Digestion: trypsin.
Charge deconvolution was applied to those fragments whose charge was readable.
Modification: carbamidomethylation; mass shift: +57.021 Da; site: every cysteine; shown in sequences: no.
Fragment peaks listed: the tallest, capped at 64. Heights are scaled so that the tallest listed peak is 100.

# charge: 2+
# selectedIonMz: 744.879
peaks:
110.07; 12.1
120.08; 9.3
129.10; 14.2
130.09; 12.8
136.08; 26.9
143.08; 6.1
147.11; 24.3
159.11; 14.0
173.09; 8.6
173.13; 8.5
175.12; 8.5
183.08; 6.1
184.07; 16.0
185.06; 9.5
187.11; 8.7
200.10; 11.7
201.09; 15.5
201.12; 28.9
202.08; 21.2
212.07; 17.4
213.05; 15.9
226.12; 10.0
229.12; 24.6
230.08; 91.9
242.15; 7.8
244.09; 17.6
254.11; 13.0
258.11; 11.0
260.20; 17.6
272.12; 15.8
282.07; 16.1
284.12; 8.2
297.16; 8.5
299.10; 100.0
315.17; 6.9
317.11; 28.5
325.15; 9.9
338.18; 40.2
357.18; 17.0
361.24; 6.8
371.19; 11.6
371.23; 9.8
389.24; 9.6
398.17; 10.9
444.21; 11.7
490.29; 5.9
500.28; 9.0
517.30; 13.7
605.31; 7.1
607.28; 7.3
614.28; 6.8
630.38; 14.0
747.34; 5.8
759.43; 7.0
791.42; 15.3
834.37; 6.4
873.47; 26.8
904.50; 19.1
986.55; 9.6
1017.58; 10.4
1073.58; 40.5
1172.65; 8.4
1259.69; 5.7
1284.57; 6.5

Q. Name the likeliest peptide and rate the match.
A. NDSVSINELQELK - 99%

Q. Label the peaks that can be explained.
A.
147.11  y1
260.20  y2
389.24  y3
517.30  y4
630.38  y5
759.43  y6
873.47  y7
986.55  y8
1073.58  y9
1172.65  y10
1259.69  y11
230.08  b2
317.11  b3
129.10  y1-H2O
130.09  y1-NH3
371.23  y3-H2O
500.28  y4-NH3
212.07  b2-H2O
213.05  b2-NH3
299.10  b3-H2O
398.17  b4-H2O
202.08  a2
159.11  int(SV-CO)
173.13  int(SI-CO)
187.11  int(SV)
201.12  int(SI)
242.15  int(LQ)
244.09  int(NE)
258.11  int(QE)
297.16  int(SIN-H2O)
315.17  int(SIN)
357.18  int(INE)
371.19  int(ELQ)
444.21  int(SINE)

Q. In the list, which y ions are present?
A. y1, y2, y3, y4, y5, y6, y7, y8, y9, y10 and y11.

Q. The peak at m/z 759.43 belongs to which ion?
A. The annotation at m/z 759.43 is y6, which stands for the last 6 residues (ELQELK), charge 1+.

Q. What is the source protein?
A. 1-phosphatidylinositol 4-kinase (LOC118274492, A0A9R0DTC1, Spodoptera frugiperda), residues 831 to 843; it is shared, with other genes numbering 4.